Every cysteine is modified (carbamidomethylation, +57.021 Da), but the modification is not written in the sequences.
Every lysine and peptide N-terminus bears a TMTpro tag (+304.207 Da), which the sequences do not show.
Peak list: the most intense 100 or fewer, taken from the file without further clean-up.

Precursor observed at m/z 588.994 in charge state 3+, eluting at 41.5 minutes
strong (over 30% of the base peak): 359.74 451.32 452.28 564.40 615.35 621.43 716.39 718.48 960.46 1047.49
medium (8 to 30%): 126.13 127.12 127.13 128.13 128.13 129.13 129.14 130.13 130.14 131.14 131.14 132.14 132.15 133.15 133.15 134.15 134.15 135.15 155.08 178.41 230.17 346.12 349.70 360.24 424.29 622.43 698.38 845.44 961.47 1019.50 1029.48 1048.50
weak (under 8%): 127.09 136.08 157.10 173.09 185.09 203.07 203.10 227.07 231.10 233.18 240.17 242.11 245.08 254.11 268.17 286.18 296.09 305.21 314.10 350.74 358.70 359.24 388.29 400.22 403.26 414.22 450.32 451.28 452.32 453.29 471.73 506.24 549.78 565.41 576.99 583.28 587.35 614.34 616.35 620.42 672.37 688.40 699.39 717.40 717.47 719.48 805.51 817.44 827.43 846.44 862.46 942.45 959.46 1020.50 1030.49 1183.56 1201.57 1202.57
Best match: FYTEDSPGLK
Confidence: near certain, 99%
Mods: only the fixed ones; Formula: C69[13C]14H127N13[15N]4O24; Calculated monoisotopic mass: 1763.9591 Da; Intensity explained: 90%; Backbone bonds with an ion: 9 of 9; Protein: Protein transport protein Sec61 subunit beta (SEC61B, P60468); Protein positions: 58-67; Protein's organism: Homo sapiens; Neutral mass: 1763.960 Da
Annotated peaks: reporter ion 126.13; internal PG-CO 127.09; reporter ion 127.12; reporter ion 127.13; reporter ion 128.13; reporter ion 128.13; reporter ion 129.13; reporter ion 129.14; reporter ion 130.13; reporter ion 130.14; reporter ion 131.14; reporter ion 131.14; reporter ion 132.14; reporter ion 132.15; reporter ion 133.15; reporter ion 133.15; reporter ion 134.15; reporter ion 134.15; reporter ion 135.15; Y immonium 136.08; internal PG 155.08; internal SP-CO 157.10; internal SP 185.09; internal DS 203.07; internal TE-CO 203.10; internal ED-H2O 227.07; internal TE 231.10; internal SPG 242.11; internal ED 245.08; internal PGL 268.17; cleaved tag 305.21; internal TED 346.12; y4 2+ 359.74; y4 2+ iso1 360.24; y5 2+ 403.26; a1 424.29; y1 451.32; b1 452.28; y1 iso1 452.32; b1 iso1 453.29; y2 564.40; y2 iso1 565.41; a2 587.35; b2 615.35; b2 iso1 616.35; y3 621.43; y3 iso1 622.43; a3 688.40; b3-H2O 698.38; b3-H2O iso1 699.39; b3 716.39; b3 iso1 717.40; y4 718.48; y4 iso1 719.48; y5 805.51; a4 817.44; b4-H2O 827.43; b4 845.44; b4 iso1 846.44; b5-H2O 942.45; b5 960.46; b5 iso1 961.47; a6 1019.50; a6 iso1 1020.50; b6-H2O 1029.48; b6-H2O iso1 1030.49; b6 1047.49; b6 iso1 1048.50; b8-H2O 1183.56; b8 1201.57; b8 iso1 1202.57

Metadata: The biological source of the sample is Homo sapiens. Sample conditions: strain: HCT116; material: cell lysate; extract: soluble fraction after 48-58 °C heat gradient; multiplexed treatments: water control, O-acetyl-ADP-ribose, ADP-ribose, nicotinamide, NAD, AMP (1 mM each). Protease for the digest: trypsin. Instrument: Orbitrap Fusion Lumos; fragmentation: HCD.